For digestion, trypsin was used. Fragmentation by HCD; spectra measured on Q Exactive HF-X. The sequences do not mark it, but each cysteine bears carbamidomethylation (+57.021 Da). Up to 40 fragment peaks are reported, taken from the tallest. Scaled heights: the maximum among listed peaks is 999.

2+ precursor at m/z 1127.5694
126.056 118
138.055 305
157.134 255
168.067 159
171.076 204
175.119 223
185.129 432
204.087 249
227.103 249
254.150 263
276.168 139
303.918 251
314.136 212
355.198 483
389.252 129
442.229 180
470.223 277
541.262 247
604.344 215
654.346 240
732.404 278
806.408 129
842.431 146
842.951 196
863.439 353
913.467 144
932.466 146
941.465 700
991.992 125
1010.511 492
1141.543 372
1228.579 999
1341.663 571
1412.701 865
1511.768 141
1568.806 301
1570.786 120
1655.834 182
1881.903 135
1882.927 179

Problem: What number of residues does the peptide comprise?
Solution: Length: 21 residues.

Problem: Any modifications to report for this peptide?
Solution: No.

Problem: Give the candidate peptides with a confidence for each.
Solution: ALSTPESGVALSMFMQNTLTR
P(correct): 0.99
Other candidates: n/a

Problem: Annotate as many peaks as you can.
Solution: {"175.12": "y(1)", "276.17": "y(2)", "389.25": "y(3)", "604.34": "y(5)", "732.40": "y(6)", "863.44": "y(7)", "1010.51": "y(8)", "1141.54": "y(9)", "1228.58": "y(10)", "1341.66": "y(11)", "1412.70": "y(12)", "1511.77": "y(13)", "1568.81": "y(14)", "1655.83": "y(15)", "1881.90": "y(17)", "941.47": "y(17)^2", "991.99": "y(18)^2", "185.13": "b(2)", "842.43": "b(9)", "913.47": "b(10)", "932.47": "y(17)-H2O^2", "254.15": "b(3)-H2O", "355.20": "b(4)-H2O", "157.13": "a(2)", "227.10": "int. PE", "314.14": "int. PES", "470.22": "int. PESGV", "541.26": "int. PESGVA"}

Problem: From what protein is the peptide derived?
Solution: Ethylmalonyl-CoA decarboxylase (Echdc1, Q9D9V3), residues 137 to 157.

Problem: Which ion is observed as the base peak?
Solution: Peak m/z 1228.579 -> y(10): the last 10 residues (SMFMQNTLTR), charge 1+.

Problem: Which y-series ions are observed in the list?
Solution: y1, y2, y3, y5, y6, y7, y8, y9, y10, y11, y12, y13, y14, y15, y17 and y18.

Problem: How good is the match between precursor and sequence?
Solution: Compared with the calculated m/z (1127.5639), the error amounts to +4.8 ppm.